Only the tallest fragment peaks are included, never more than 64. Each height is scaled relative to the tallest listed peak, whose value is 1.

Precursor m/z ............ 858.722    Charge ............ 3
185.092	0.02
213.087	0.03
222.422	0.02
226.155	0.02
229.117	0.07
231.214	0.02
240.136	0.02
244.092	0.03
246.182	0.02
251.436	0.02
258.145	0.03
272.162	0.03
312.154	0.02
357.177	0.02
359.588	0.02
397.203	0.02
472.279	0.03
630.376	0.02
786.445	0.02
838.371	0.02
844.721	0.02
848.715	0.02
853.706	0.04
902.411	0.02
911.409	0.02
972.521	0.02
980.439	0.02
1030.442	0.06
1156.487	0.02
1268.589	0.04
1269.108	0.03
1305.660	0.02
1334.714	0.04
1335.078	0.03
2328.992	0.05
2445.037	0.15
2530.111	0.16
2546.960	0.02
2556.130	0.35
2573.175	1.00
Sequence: not identified
Measured neutral mass: 2573.144 Da

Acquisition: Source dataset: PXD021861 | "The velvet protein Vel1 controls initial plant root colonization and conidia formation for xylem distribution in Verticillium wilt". The sample originates from Verticillium dahliae JR2. The sample: strain: JR2; material: mycelium; medium: potato dextrose medium; time: 72 h growth; extract: GFP-Trap affinity pull-down. Enzyme: trypsin. Mass spectrometer used: Q Exactive HF. Fragments with a clear isotope pattern were recalculated as singly charged ions.